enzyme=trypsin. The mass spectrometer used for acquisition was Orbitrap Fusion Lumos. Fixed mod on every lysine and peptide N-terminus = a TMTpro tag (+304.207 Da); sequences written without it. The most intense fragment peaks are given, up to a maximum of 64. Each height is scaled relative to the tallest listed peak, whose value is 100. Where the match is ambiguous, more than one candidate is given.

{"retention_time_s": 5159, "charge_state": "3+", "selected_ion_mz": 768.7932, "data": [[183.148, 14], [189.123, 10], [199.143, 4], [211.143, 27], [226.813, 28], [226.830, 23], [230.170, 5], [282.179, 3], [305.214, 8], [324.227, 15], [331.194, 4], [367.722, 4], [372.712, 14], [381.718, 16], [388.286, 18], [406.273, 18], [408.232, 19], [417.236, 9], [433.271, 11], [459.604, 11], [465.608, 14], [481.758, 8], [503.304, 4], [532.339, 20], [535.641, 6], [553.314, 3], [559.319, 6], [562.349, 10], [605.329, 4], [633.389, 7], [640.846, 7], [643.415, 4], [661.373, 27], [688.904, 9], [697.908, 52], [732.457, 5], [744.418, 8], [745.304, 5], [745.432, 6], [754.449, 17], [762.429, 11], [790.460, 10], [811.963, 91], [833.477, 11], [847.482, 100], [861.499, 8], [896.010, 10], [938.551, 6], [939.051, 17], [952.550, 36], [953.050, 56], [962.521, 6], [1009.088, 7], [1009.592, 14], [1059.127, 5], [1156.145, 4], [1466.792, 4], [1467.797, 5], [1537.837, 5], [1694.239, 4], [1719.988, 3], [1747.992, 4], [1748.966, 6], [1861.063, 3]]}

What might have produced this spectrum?
GAVETAEKLDAPLIVVA
Match probability: 0.99

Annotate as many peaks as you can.
PL-28 internal 183.148
y2 189.123
VV internal 199.143
PL internal 211.143
APL internal 282.179
tag ion 305.214
PLI internal 324.227
b2 433.271
b3 532.339
EK internal 562.349
AEK internal 633.389
b8-18^2 688.904
b8^2 697.908
KLDA internal 732.457
b5-18 744.418
b9^2 754.449
b5 762.429
EKLD internal 790.460
b10^2 811.963
b11^2 847.482
b12^2 896.010
b13^2 952.550
b13^2 13C 953.050
b14^2 1009.088
b14^2 13C 1009.592

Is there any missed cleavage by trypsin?
Yes: after K8 (1 in all).

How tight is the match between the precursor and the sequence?
A theoretical m/z of 768.7939 puts the error at -0.9 ppm.

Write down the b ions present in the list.
b2, b3, b5, b8, b9, b10, b11, b12, b13 and b14.

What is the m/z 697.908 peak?
Identity of m/z 697.908: b8^2 - the first 8 residues (GAVETAEK), charge 2+.